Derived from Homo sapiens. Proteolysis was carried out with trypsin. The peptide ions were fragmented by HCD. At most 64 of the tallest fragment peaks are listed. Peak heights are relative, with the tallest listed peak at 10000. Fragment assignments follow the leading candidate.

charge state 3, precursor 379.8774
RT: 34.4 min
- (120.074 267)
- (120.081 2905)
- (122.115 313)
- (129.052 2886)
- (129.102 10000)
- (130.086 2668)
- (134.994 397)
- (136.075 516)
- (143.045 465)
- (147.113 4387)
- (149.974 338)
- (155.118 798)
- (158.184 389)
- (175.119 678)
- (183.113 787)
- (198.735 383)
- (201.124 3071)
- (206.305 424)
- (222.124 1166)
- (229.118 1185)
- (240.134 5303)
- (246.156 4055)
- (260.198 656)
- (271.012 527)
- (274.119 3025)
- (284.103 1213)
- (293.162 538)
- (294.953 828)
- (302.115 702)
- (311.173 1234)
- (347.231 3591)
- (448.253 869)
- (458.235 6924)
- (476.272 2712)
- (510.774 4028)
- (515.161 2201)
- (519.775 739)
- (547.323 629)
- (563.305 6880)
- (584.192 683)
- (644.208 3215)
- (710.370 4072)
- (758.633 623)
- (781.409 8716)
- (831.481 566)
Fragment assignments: 129.10 (y_1-H2O), 781.41 (y_7), 563.31 (y_5), 147.11 (y_1), 710.37 (y_6), 510.77 (y_9-H2O²⁺), 347.23 (y_3), 201.12 (a_2), 120.08 (imm(F)), 476.27 (y_4), 130.09 (y_1-NH3), 229.12 (b_2), 519.78 (y_9²⁺), 260.20 (y_2)
Possible identities:
#1 VEKAFSESLK - firm
Monoisotopic mass: 1136.6077 Da
Mass error: +2.3 ppm
Explained intensity: 56%
Backbone bonds with an ion: 9 of 9
Source protein: Dimethyladenosine transferase 1, mitochondrial (TFB1M, Q8WVM0)
Species: Homo sapiens
Measured neutral mass: 1136.610 Da